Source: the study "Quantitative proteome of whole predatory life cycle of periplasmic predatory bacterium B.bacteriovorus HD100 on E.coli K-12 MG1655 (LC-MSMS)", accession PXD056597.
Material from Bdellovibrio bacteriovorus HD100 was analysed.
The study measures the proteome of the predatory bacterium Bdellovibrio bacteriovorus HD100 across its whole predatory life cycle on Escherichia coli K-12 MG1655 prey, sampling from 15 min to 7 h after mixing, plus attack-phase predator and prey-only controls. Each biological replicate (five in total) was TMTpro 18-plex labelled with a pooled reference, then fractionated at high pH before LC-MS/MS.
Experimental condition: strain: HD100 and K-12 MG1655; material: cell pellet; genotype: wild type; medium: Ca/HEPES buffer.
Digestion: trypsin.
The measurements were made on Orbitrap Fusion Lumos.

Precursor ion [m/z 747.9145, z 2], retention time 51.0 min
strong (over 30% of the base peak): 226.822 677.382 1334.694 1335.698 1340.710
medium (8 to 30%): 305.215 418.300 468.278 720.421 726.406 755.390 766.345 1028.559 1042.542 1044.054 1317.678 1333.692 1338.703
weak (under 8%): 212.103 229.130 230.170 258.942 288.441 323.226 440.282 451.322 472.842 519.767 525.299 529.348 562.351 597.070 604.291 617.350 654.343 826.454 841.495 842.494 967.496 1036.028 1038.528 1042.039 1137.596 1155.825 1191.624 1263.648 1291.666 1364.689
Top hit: (+304.21)-YGETPNAVIAR, very likely
PTMs: a TMTpro tag on the N-terminus
Elemental formula: C60[13C]7H108N16[15N]2O20
Precursor mass error: -1.2 ppm
Explained intensity: 10%
Backbone bonds with an ion: 5 of 10
From protein: Tetratricopeptide repeat protein (Bd3409, Q6MHX5)
Residues: 537-547
Measured neutral mass: 1493.814 Da
Order not shown by the fragments: P5-N6, A7-R11
Annotation: 229.130 = y(2)-NH3, 305.215 = whole tag, 440.282 = a(1), 468.278 = b(1), 525.299 = b(2), 529.348 = y(5), 654.343 = b(3), 755.390 = b(4), 841.495 = y(8)